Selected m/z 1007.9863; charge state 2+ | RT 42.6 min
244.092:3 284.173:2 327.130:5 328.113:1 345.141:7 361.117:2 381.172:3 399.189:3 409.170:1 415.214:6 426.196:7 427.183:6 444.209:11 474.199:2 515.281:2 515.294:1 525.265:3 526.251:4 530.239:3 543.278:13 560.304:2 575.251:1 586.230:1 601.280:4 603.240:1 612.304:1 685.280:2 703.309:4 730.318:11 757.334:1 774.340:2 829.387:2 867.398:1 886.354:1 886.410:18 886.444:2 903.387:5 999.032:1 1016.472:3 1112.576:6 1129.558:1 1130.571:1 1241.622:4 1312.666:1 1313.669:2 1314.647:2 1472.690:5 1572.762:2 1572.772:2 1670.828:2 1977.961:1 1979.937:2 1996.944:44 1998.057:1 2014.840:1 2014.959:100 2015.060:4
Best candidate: QDTVVC[Carbamidomethyl]AEILGVEADMHK 0.99
Calculated monoisotopic mass: 2013.9500 Da
Matched intensity: 77%
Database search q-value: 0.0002
Protein: Deoxyhypusine synthase-like protein (CC_0359, Q9AB72)
Protein positions: 278-295
Species: Caulobacter vibrioides
Neutral mass: 2013.958 Da
Specificity: one end was not made by the enzyme
Order taken from the database: Q1-D2, H17-K18
Fragment annotation: 2014.959 prec, 886.410 y8, 543.278 b5, 730.318 y6, 444.209 b4, 345.141 b3, 426.196 b4-H2O, 415.214 y3, 427.183 b4-NH3, 1112.576 y10, 903.387 b8, 1472.690 y13, 327.130 b3-H2O, 703.309 b6, 526.251 b5-NH3, 1241.622 y11, 601.280 y5, 530.239 y4, 1016.472 b9, 525.265 b5-H2O, 244.092 b2, 515.281 a5, 829.387 y7, 774.340 b7, 284.173 y2, 361.117 int C[Carbamidomethyl]AE, 1670.828 y15, 1313.669 y12 iso1, 886.444 y16++, 474.199 int C[Carbamidomethyl]AEI, 1312.666 y12, 1130.571 b10 iso1, 886.354 b8-NH3, 1129.558 b10, 328.113 b3-NH3, 612.304 y11-H2O++

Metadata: Taxon: Caulobacter vibrioides NA1000. Sample details: strain: NA1000; material: whole cells. Proteins were proteolysed with trypsin. Data acquired on timsTOF Pro.